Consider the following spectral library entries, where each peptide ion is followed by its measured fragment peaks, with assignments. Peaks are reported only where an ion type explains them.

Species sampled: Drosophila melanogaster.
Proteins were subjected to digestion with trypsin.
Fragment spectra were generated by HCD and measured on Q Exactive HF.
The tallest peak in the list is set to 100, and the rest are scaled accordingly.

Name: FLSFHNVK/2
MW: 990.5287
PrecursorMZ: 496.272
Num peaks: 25
72.082 17 imm(V)
84.081 12 imm(K-17)
86.097 70 imm(L/I)
110.072 18 imm(H)
120.081 100 imm(F)
129.103 15 y1-18
130.087 7 y1-17
147.113 14 y1
201.123 2 int. LS
233.165 52 a2
252.109 8 int. HN
261.159 10 b2
285.134 2 int. FH
351.176 2 int. HNV
354.157 2 int. SFH-18
360.226 9 y3
366.194 5 y6^2
372.167 7 int. SFH
399.179 2 int. FHN
422.739 2 y7^2
480.260 2 y4-17
486.209 14 int. SFHN
644.353 7 y5
731.386 34 y6
844.466 4 y7
Est. probability: 95%

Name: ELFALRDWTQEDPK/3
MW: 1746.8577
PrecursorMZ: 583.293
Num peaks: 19
129.102 23 y1-18
130.087 8 y1-17
147.113 19 y1
159.092 5 imm(W)
215.139 32 a2
225.124 6 b2-18
226.155 14 y2-18
227.139 1 y2-17
230.115 1 int. TQ
243.134 8 b2
244.166 100 y2
372.193 11 b3-18
385.219 2 int. LRD
443.226 5 b4-18
616.291 2 y5
644.321 4 y10^2
717.342 4 y6
753.375 9 y12^2
827.440 4 b7-18
Est. probability: 99%

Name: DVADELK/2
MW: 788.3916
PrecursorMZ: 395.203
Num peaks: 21
72.082 56 imm(V)
84.045 13 imm(E-18)
84.081 12 imm(K-17)
86.097 43 imm(L/I)
88.040 4 a1
102.055 8 imm(E)
129.102 18 y1-18
130.086 10 y1-17
147.113 25 y1
159.077 3 int. AD-28
187.072 9 int. AD
187.108 100 a2
215.102 10 b2
242.186 4 y2-18
243.133 2 int. EL
260.197 21 y2
316.113 18 int. ADE
371.229 6 y3-18
389.238 5 y3
504.271 4 y4
575.304 16 y5
Est. probability: 99%

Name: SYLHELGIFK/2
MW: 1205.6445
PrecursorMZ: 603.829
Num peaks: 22
84.045 19 imm(E-18)
84.081 16 imm(K-17)
86.097 100 imm(L/I)
110.072 23 imm(H)
120.081 27 imm(F)
129.102 17 y1-18
130.087 14 y1-17
136.076 7 imm(Y)
147.113 17 y1
223.108 35 a2
251.103 14 b2
294.181 16 y2
380.192 5 int. LHE
422.241 15 y7^2
478.780 7 y8^2
577.371 8 y5
630.289 6 b5
706.414 11 y6
800.400 11 b7
843.475 11 y7
913.479 6 b8
956.553 5 y8
Est. probability: 99%